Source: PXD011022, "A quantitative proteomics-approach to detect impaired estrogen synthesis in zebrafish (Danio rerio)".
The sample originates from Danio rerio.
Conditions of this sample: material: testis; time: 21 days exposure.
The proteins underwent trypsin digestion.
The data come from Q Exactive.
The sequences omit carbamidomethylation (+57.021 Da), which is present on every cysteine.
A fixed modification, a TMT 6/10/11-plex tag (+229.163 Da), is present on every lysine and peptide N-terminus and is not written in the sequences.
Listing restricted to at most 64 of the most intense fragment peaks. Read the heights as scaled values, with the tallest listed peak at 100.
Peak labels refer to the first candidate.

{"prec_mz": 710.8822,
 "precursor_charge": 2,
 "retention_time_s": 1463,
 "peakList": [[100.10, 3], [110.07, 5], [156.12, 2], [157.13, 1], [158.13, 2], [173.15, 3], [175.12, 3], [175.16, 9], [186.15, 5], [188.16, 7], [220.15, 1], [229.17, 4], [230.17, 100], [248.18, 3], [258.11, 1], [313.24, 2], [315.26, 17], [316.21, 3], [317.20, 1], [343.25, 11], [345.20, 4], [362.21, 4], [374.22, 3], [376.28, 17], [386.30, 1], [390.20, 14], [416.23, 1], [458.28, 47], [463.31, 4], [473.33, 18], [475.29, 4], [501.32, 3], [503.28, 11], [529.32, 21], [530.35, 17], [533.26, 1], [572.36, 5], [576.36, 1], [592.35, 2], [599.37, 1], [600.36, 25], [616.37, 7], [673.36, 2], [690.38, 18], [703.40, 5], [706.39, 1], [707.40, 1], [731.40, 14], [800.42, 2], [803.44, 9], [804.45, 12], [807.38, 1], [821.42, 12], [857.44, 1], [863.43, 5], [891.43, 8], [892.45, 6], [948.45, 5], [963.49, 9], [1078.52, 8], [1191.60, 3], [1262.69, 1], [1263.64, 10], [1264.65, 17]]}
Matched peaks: 376.28: y1 | 473.33: y2 | 530.35: y3 | 690.38: y4 | 821.42: y5 | 892.45: y6 | 963.49: y7 | 1078.52: y8 | 343.25: b1 | 458.28: b2 | 529.32: b3 | 600.36: b4 | 731.40: b5 | 891.43: b6 | 948.45: b7 | 673.36: y4-NH3 | 315.26: a1 | 501.32: a3 | 572.36: a4 | 703.40: a5 | 863.43: a6 | 258.11: int. DAA | 230.17: whole tag
Peptide call: IDAAMCGPK
Estimated probability: 99%
PTMs: only the fixed ones
Elemental formula: C55[13C]8H107N13[15N]2O17S2
Precursor error: -8.5 ppm
Backbone bonds with an ion: 8 of 8
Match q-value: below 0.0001
Probably co-isolated: CLIPNESK (2+), giving 463.31: y2 | 503.28: b2 | 592.35: y3 | 616.37: b3 | 706.39: y4 | 803.44: y5